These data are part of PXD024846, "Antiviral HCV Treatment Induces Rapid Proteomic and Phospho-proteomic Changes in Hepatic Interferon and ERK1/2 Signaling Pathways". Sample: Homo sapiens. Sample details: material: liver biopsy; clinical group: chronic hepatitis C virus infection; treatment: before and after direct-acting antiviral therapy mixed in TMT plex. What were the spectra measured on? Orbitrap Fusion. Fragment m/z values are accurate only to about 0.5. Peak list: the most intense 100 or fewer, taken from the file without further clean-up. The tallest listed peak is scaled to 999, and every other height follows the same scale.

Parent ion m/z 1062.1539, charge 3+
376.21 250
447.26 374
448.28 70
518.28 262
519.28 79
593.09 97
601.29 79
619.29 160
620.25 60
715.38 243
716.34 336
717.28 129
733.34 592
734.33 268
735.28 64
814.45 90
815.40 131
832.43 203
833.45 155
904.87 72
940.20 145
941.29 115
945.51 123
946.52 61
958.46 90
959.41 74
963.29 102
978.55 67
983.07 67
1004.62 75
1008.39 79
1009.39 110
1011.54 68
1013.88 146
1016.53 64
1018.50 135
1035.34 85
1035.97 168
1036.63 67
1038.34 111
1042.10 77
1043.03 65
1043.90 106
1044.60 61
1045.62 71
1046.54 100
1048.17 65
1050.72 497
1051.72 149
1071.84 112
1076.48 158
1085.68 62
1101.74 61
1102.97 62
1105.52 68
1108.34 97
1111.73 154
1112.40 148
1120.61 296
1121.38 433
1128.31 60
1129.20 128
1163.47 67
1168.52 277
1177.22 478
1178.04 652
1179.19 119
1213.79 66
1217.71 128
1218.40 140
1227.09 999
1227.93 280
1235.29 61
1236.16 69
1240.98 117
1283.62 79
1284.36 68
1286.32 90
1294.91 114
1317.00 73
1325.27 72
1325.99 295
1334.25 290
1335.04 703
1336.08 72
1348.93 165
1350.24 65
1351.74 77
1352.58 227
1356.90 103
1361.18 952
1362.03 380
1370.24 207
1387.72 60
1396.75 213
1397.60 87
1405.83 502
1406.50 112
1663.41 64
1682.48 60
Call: (tmt)-M(ox)SES(ph)PTPC(cam)SGSSFEETEALVNTAAK(tmt) (prob. 70%); else (tmt)-M(ox)S(ph)ESPTPC(cam)SGSSFEETEALVNTAAK(tmt) (prob. 10%); else (tmt)-M(ox)SESPT(ph)PC(cam)SGSSFEETEALVNTAAK(tmt) (prob. 10%)
From protein: Transforming acidic coiled-coil-containing protein 2 (TACC2, O95359) | Position in protein: 2566-2590 | Taxon: Homo sapiens | Precursor neutral mass: 3183.440 Da
Explained peaks (first sequence): 376.21 y1, 447.26 y2, 448.28 y2+i, 518.28 y3, 519.28 y3+i, 593.09 b3, 601.29 y4-H2O, 619.29 y4, 620.25 y4+i, 715.38 y5-H2O, 716.34 y5-NH3, 717.28 y5-NH3+i, 733.34 y5, 734.33 y5+i, 814.45 y6-H2O, 815.40 y6-NH3, 832.43 y6, 945.51 y7, 946.52 y7+i, 958.46 b6, 1016.53 y8, 1035.97 b17-H3PO4^2, 1071.84 b18-H3PO4^2, 1120.61 b18^2, 1177.22 b19^2, 1283.62 b21^2, 1284.36 b9-H2O, 1334.25 b22^2, 1361.18 y23^2